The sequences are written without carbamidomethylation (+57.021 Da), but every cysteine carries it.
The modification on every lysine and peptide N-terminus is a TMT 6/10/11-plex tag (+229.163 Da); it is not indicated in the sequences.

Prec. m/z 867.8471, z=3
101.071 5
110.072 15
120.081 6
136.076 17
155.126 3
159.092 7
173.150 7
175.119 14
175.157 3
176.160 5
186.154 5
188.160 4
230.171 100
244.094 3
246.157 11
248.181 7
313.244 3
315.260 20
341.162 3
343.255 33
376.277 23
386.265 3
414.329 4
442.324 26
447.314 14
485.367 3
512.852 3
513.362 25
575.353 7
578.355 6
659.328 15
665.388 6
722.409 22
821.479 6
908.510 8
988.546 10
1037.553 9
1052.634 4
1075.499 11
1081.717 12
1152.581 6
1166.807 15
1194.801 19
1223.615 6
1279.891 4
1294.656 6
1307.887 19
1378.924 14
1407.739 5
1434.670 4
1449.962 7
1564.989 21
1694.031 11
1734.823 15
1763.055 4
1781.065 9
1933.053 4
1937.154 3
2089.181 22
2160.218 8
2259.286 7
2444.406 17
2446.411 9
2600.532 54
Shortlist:
* IVAPGKGILAADESVGSMAK (prob. 99%)
Formula: C107[13C]12H204N25[15N]3O33S | Bonds covered: 17 of 19 | Precursor neutral mass: 2600.519 Da
Fragment ions: cleaved tag (230.171), b1 (343.255), b2 (442.324), b3 (513.362), y1 (376.277), y17 (2089.181), y5 (722.409), b12 (1564.989), a1 (315.260), b8 (1194.801), b9 (1307.887), a8 (1166.807), b10 (1378.924), y2 (447.314), b7 (1081.717), b13 (1694.031), y8 (1037.553), b14 (1781.065), y7 (908.510), y18 (2160.218), y19 (2259.286), b11 (1449.962), y10 (1223.615), y11 (1294.656), y6 (821.479), y9 (1152.581), y3 (578.355), y4 (665.388), y12 (1407.739), a2 (414.329), b14-H2O (1763.055), a9 (1279.891), b6²⁺ (512.852), b16 (1937.154), a3 (485.367)

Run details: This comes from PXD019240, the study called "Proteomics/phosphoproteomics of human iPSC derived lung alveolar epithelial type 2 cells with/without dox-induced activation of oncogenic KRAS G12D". The origin of the sample is Homo sapiens. Experimental condition: strain: iPSC line with NKX2-1 GFP and SFTPC tdTomato reporters; material: iPSC-derived alveolar epithelial type 2 cells; genotype: doxycycline-inducible KRAS G12D in AAVS1; extract: whole proteome; tmt mix: doxycycline vs vehicle. The proteins underwent trypsin digestion. Instrument | Q Exactive HF-X. Processing: isotope clusters collapsed and converted to charge 1; other peaks left as measured.